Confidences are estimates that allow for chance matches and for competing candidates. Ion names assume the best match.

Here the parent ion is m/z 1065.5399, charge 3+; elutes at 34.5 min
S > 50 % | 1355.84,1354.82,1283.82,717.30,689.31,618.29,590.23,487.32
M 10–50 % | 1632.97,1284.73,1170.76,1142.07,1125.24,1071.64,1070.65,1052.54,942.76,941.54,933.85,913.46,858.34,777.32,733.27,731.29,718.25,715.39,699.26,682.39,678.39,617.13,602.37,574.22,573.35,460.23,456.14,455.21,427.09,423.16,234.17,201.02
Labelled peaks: 487.32 = y4 | 602.37 = y5 +D | 715.39 = y6 +L | 941.54 = y8 +LI | 1070.65 = y9 +E | 1283.82 = y11 +NV | 1354.82 = y12 +A | 1142.07 = y21^2 | 455.21 = b4 | 618.29 = b5 +Y | 717.30 = b6 +V | 913.46 = b8 +PV | 699.26 = b6-H2O | 427.09 = a4 | 718.25 = b6+i | 1071.64 = y9+i | 1284.73 = y11+i | 1355.84 = y12+i
Matches:
1) MADHYVPVPGGPNNNNYANVELILDIAKR	0.90
Mods: none; Error: +0.0 ppm; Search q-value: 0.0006; Protein match: Acetyl-CoA carboxylase 1 (ACACA, Q13085); Residues: 171-199; Organism: Homo sapiens; Order taken from the database: M1-H4, P7-V8, P9-Y17, N19-V20, I26-R29

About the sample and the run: This one is from Homo sapiens. Proximity labeling with split TurboID in HEK293A cells co-transfected with NTD-RRP1B and CTD-PP1g, labeled with biotin for 4 h, to identify proteins near the RRP1B–PP1γ complex. Biotinylated proteins were affinity-purified and either digested on-bead or separated by SDS-PAGE. The sample: strain: HEK293A; material: cells; genotype: co-transfected NTD-RRP1B and CTD-PP1g split TurboID; treatment: biotin labeling; time: 4 h biotin labeling; extract: streptavidin affinity purification, on-bead digestion. Digestion protease: trypsin. MS/MS on LTQ Orbitrap, fragmentation by HCD. Fragment tolerance: 0.5 m/z.